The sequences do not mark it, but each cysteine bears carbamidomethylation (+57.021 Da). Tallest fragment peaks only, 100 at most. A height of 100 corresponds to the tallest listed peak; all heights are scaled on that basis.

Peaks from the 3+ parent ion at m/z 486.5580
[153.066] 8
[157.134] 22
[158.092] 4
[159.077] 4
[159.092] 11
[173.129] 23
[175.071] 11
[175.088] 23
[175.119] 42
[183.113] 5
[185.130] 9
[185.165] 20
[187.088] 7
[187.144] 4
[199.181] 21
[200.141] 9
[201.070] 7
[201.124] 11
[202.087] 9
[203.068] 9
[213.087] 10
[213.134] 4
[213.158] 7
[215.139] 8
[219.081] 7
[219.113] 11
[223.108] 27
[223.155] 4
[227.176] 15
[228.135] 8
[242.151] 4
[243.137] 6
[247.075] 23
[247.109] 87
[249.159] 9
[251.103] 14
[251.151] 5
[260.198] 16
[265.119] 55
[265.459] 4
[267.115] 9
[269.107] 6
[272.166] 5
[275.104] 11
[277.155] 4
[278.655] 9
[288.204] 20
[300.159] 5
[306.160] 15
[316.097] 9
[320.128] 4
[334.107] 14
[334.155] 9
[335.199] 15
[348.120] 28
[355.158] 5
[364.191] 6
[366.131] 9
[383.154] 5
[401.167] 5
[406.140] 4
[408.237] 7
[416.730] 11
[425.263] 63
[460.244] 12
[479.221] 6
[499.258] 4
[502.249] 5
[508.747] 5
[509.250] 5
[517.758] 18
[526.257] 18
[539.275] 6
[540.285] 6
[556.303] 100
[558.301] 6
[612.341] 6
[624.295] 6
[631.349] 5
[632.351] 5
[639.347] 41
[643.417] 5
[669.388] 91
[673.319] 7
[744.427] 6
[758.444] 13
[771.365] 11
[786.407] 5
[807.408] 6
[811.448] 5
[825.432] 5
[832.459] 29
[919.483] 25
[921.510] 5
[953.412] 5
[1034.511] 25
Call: EYMDSYLMHLR
How sure: 99%
Chemical formula: C64H96N16O19S2
Calculated mass: 1456.6479 Da
Mass error: +2.9 ppm
Bonds covered: 8 of 10
Order taken from the database: E1-M3
Peak assignments:
* 158.092 = y1-NH3
* 175.071 = DS-CO internal
* 175.119 = y1
* 203.068 = DS internal
* 213.134 = y3 2+
* 219.081 = MD-CO internal
* 223.108 = SY-CO internal
* 223.155 = HL-CO internal
* 247.075 = MD internal
* 249.159 = YL-CO internal
* 251.103 = SY internal
* 251.151 = HL internal
* 265.119 = a2
* 269.107 = MH internal
* 275.104 = b2-H2O
* 277.155 = YL internal
* 278.655 = y4 2+
* 288.204 = y2
* 316.097 = MDS-H2O internal
* 334.107 = MDS internal
* 335.199 = y5 2+
* 348.120 = DSY-H2O internal
* 366.131 = DSY internal
* 406.140 = b3-H2O
* 408.237 = y3-NH3
* 416.730 = y6 2+
* 425.263 = y3
* 460.244 = y7 2+
* 509.250 = y8-NH3 2+
* 517.758 = y8 2+
* 539.275 = y4-NH3
* 556.303 = y4
* 669.388 = y5
* 832.459 = y6
* 919.483 = y7
* 1034.511 = y8

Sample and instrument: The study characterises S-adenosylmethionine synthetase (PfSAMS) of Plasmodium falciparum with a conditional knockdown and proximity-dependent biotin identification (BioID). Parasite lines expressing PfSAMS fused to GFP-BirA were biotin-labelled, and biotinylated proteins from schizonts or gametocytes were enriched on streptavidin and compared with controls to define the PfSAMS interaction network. Enzymatic digestion was performed using trypsin. Peptide fragmentation: HCD.